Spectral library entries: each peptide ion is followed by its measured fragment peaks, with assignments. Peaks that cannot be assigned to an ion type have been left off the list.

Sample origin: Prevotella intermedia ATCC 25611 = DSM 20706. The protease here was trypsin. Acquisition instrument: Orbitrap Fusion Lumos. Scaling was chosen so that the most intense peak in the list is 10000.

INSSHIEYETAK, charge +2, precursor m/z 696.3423
(110.0707, 4224) "H immonium";(129.1017, 7007) "y1-H2O+";(130.0857, 4058) "y1-NH3+";(136.0751, 1401) "Y immonium";
(147.1122, 7998) "y1+";(200.1388, 2030) "a2+";(202.0819, 1261) "int. NS";(211.1071, 1627) "b2-NH3+";
(218.1493, 5269) "y2+";(223.1550, 1080) "int. HI-CO";(225.0976, 1842) "int. SH";(228.1336, 5767) "b2+";
(251.1497, 1097) "int. HI";(297.1557, 1371) "b3-H2O+";(312.1300, 1948) "int. SSH";(315.1656, 1488) "b3+";
(319.1970, 6108) "y3+";(425.2144, 1089) "int. SSHI";(426.1720, 1493) "int. NSSH";(448.2392, 1743) "y4+";
(495.7475, 5605) "y8++";(511.2616, 3008) "a5+";(521.2461, 1879) "b5-H2O+";(522.2299, 834) "b5-NH3+";
(539.2585, 8218) "b5+";(573.7736, 1056) "y10-H2O++";(574.2756, 1175) "y10-H2O++ M+1";(578.7661, 1182) "b10-H2O++";
(582.7793, 4531) "y10++";(611.3026, 4946) "y5+";(624.3450, 1537) "a6+";(630.7957, 1760) "y11-H2O++";
(631.2890, 2698) "y11-NH3++";(639.8007, 7837) "y11++";(652.3401, 4158) "b6+";(687.3370, 2029) "precursor-H2O++";
(687.8354, 2686) "precursor-NH3++";(722.3339, 1472) "y6-H2O+";(740.3448, 10000) "y6+";(781.3822, 3513) "b7+";
(835.4164, 960) "y7-H2O+";(853.4278, 8975) "y7+";(944.4456, 1935) "b8+";(990.4868, 5591) "y8+";
(1073.4860, 2700) "b9+";(1077.5178, 3091) "y9+";(1146.5376, 924) "y10-H2O+";(1156.5238, 1746) "b10-H2O+";
(1164.5503, 5562) "y10+";(1174.5353, 1072) "b10+";(1278.5907, 1874) "y11+"
Confidence: almost certain

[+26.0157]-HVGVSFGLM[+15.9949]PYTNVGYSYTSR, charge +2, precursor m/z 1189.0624
(110.0709, 1960) "H immonium";(136.0755, 1748) "Y immonium";(136.0867, 3801) "a1+";(164.0817, 9814) "b1+";
(171.1128, 1189) "int. GL";(175.1190, 2756) "y1+";(235.1552, 5054) "a2+";(263.1503, 8530) "b2+";
(320.1718, 3474) "b3+";(363.1998, 931) "y3+";(391.2455, 2764) "a4+";(419.2407, 4463) "b4+";
(488.2605, 1450) "b5-H2O+";(506.2719, 1287) "b5+";(613.2975, 1438) "y5+";(635.3281, 1184) "b6-H2O+";
(710.3644, 2537) "b7+";(795.4549, 1317) "a8+";(823.4481, 2520) "b8+";(833.3793, 2194) "y7+";
(906.4858, 1748) "b9-CH4SO+";(932.4507, 1428) "y8+";(970.4868, 1738) "b9+";(1046.4899, 2629) "y9+";
(1147.5387, 1597) "y10+";(1157.0693, 4248) "precursor-CH4SO++";(1157.5725, 8672) "precursor-CH4SO++ M+1";(1407.6564, 10000) "y12+";
(1490.6913, 3567) "y13-CH4SO+";(1603.7673, 1171) "y14-CH4SO+";(1660.7949, 2654) "y15-CH4SO+";(1807.8593, 2128) "y16-CH4SO+";
(1894.9045, 1946) "y17-CH4SO+";(1895.9048, 2935) "y17-CH4SO+ M+1";(1958.9128, 933) "y17+"
Confidence: highly likely